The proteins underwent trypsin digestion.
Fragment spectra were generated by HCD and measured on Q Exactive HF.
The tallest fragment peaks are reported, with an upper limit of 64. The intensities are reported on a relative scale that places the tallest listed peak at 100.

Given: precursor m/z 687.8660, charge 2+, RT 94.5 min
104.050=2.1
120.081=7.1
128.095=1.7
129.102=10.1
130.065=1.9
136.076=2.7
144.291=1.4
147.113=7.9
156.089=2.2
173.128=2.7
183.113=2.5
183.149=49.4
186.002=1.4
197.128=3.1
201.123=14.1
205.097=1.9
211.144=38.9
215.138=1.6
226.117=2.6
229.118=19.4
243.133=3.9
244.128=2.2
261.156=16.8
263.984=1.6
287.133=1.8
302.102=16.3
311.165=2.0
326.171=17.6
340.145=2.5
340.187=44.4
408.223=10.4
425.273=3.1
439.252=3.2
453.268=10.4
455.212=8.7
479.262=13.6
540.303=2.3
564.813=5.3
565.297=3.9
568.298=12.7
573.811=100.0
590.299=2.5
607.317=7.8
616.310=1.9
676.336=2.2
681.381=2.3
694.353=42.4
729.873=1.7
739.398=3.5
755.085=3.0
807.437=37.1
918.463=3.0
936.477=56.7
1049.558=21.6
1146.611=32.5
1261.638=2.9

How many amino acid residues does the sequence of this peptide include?
The peptide is 12 residues long.

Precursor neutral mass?
The m/z less the proton mass (1.00728), all multiplied by 2, is 1373.717 Da.

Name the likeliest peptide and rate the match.
#1 IDPLEISQAFNK (confidence 0.99)

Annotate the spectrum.
120.081 Imm-F | 129.102 y1-H2O | 147.113 y1 | 183.149 int(PL-CO) | 201.123 a2 | 211.144 int(PL) | 215.138 int(LE-CO) | 229.118 b2 | 243.133 int(LE) | 244.128 y2-NH3 | 261.156 y2 | 287.133 int(SQA) | 326.171 b3 | 340.187 int(PLE) | 408.223 y3 | 439.252 b4 | 453.268 int(PLEI) | 455.212 int(DPLE) | 479.262 y4 | 540.303 a5 | 565.297 y10-NH3 2+ | 568.298 b5 | 573.811 y10 2+ | 590.299 y5-NH3 | 607.317 y5 | 676.336 y6-H2O | 681.381 b6 | 694.353 y6 | 807.437 y7 | 918.463 y8-H2O | 936.477 y8 | 1049.558 y9 | 1146.611 y10 | 1261.638 y11